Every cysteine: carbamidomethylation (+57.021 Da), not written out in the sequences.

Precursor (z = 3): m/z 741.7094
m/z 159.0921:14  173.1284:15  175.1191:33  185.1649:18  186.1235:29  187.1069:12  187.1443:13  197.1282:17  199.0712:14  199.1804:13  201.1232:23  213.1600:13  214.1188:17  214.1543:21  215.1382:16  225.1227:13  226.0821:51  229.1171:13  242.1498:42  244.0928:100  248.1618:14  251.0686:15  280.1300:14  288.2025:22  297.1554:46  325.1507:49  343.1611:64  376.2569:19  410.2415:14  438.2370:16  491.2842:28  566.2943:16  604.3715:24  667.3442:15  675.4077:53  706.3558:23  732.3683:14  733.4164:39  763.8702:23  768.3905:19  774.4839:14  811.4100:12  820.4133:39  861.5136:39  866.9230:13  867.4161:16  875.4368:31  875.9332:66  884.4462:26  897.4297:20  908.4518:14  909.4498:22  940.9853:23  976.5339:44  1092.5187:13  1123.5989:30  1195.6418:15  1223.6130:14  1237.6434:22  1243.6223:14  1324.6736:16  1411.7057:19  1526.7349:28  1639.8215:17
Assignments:
248.16  y2 +TK
376.26  y3 +K
491.28  y4 +D
604.37  y5 +L
675.41  y6 +A
774.48  y7 +V
861.51  y8 +S
976.53  y9 +D
1123.60  y10 +F
1237.64  y11 +N
1324.67  y12 +S
1411.71  y13 +S
706.36  y13++
1526.73  y14 +D
763.87  y14++
1639.82  y15 +L
820.41  y15++
884.45  y16++ +Q
940.99  y17++ +I
244.09  b2 +EN
343.16  b3 +V
811.41  y15-H2O++
875.44  y16-H2O++
875.93  y16-NH3++
226.08  b2-H2O
325.15  b3-H2O
438.24  b4-H2O
566.29  b5-H2O
185.16  int VI-CO
186.12  int NV-CO
187.11  int SV
201.12  int LD-CO
213.16  int VI
214.12  int NV
214.15  int IQ-CO
229.12  int LD
242.15  int IQ
Interpretation: ENVIQLDSSNFDSVALDKTK
Confidence: 99%
Mods: none; Formula: C95H155N25O36; Monoisotopic mass: 2222.1067 Da; Mass error: -0.1 ppm; Share of listed intensity explained: 69%; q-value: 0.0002; Observed mass: 2222.106 Da

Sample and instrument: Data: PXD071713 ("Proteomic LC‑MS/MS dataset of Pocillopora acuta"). Sampled organism(s): Pocillopora acuta. Sample conditions: material: whole larvae (pool of 10); time: stage 4 settler. Protein digestion was performed with trypsin. MS/MS on Q Exactive HF, fragmentation by HCD.